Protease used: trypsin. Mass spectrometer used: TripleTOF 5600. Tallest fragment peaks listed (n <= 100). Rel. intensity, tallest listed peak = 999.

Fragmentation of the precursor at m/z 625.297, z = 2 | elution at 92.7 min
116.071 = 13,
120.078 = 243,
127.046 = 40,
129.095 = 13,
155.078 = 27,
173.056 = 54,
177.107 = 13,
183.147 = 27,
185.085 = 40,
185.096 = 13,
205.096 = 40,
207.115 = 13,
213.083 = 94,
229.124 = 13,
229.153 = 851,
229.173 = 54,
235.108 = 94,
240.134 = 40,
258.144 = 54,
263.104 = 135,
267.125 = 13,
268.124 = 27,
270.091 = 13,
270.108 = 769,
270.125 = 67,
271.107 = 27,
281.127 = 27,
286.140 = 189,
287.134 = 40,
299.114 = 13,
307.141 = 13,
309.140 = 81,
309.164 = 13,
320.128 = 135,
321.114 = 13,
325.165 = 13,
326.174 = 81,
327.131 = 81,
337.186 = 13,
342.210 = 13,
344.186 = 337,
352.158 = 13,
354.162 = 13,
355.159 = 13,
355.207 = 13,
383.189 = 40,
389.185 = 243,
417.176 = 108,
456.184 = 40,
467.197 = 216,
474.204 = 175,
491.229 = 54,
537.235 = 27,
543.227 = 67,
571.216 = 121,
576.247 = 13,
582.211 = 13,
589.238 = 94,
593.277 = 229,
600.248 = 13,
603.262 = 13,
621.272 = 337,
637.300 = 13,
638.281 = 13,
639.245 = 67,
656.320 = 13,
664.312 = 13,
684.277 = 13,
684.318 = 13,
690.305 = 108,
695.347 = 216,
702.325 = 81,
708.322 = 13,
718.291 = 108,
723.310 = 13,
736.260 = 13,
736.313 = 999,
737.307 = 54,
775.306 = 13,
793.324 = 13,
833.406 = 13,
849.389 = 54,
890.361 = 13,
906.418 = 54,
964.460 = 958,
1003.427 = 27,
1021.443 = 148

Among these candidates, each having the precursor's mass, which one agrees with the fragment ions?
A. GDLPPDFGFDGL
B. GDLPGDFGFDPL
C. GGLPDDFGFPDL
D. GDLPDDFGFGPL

Result: B, GDLPGDFGFDPL. Matched fragment ions of the b and y series: 4 for A, 8 for B, 2 for C and 6 for D.

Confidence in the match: very strong, 99%
Ion assignments: 229.153: y2 | 344.186: y3 | 695.347: y6 | 964.460: y9 | 173.056: b2 | 286.140: b3 | 383.189: b4 | 702.325: b7 | 906.418: b9 | 1021.443: b10 | 326.174: y3-H2O | 849.389: y8-H2O | 268.124: b3-H2O | 537.235: b6-H2O | 1003.427: b10-H2O | 258.144: a3 | 270.108: internal PGD | 320.128: internal GDF | 467.197: internal DFGF | 474.204: internal PGDFG | 621.272: internal PGDFGF | 120.078: immonium F